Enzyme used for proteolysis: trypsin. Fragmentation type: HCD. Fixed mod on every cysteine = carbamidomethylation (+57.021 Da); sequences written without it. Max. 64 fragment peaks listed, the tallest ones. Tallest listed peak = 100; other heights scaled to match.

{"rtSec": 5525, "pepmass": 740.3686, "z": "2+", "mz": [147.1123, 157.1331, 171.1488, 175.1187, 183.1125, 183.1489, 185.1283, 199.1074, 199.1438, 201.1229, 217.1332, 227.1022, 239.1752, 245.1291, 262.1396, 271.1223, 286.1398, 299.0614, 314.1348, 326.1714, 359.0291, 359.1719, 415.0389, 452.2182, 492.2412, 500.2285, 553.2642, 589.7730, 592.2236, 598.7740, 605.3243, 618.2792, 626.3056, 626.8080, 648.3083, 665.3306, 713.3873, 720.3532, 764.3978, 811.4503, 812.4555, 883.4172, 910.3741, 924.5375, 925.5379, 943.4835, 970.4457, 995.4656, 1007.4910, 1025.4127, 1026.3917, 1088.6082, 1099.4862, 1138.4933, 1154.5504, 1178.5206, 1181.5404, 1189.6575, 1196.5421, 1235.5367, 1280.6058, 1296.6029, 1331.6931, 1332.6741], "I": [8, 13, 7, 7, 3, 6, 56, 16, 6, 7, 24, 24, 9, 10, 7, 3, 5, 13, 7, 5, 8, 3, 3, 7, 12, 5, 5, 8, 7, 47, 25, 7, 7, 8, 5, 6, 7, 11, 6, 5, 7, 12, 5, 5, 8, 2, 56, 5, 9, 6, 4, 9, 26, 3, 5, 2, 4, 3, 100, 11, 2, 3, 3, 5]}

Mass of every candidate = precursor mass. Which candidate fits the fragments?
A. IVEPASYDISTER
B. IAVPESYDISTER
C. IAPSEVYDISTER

Option B: IAVPESYDISTER.

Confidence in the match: firm
Peak labels: a2 = 157.1331, y1 = 175.1187, int(IS-H2O) = 183.1125, b2 = 185.1283, int(PE-CO) = 199.1074, int(IS) = 201.1229, int(PE) = 227.1022, int(PES) = 314.1348, int(VPE) = 326.1714, y4 = 492.2412, y10-H2O²⁺ = 589.7730, int(PESYD) = 592.2236, y10²⁺ = 598.7740, y5 = 605.3243, y11²⁺ = 648.3083, y6 = 720.3532, y7 = 883.4172, y8 = 970.4457, y9 = 1099.4862, y10-H2O = 1178.5206, y10 = 1196.5421